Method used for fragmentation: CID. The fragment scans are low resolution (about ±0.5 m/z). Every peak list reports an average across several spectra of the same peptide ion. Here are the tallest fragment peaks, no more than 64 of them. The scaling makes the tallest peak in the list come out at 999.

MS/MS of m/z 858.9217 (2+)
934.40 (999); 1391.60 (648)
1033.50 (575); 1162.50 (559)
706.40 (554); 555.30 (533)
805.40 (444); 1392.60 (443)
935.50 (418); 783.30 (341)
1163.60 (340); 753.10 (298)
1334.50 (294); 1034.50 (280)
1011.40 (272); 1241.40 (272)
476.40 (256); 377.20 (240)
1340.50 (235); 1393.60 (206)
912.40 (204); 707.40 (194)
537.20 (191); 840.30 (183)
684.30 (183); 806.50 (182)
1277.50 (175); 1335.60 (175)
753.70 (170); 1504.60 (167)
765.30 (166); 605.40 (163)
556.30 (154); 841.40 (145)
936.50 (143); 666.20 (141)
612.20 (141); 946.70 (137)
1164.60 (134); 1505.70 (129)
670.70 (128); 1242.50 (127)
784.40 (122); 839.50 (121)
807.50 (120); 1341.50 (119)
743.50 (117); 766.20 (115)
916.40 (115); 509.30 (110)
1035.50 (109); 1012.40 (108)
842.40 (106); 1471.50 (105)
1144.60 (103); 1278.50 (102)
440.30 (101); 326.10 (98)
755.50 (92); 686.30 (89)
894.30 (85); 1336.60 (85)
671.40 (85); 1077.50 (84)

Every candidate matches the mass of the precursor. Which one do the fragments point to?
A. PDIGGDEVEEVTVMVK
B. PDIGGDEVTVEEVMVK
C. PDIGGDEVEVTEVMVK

PDIGGDEVEVTEVMVK, choice C.

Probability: 99%
Identified fragments: 326.10 (b3); 377.20 (y3); 440.30 (b5); 476.40 (y4); 537.20 (b6-H2O); 555.30 (b6); 556.30 (b6 isotope); 605.40 (y5); 666.20 (b7-H2O); 684.30 (b7); 706.40 (y6); 707.40 (y6 isotope); 753.10 (y14++); 765.30 (b8-H2O); 783.30 (b8); 784.40 (b8 isotope); 805.40 (y7); 806.50 (y7 isotope); 894.30 (b9-H2O); 912.40 (b9); 916.40 (y8-H2O); 934.40 (y8); 935.50 (y8 isotope); 1011.40 (b10); 1012.40 (b10 isotope); 1033.50 (y9); 1034.50 (y9 isotope); 1144.60 (y10-H2O); 1162.50 (y10); 1163.60 (y10 isotope); 1241.40 (b12); 1242.50 (b12 isotope); 1277.50 (y11); 1278.50 (y11 isotope); 1334.50 (y12); 1335.60 (y12 isotope); 1340.50 (b13); 1341.50 (b13 isotope); 1391.60 (y13); 1392.60 (y13 isotope); 1471.50 (b14); 1504.60 (y14); 1505.70 (y14 isotope)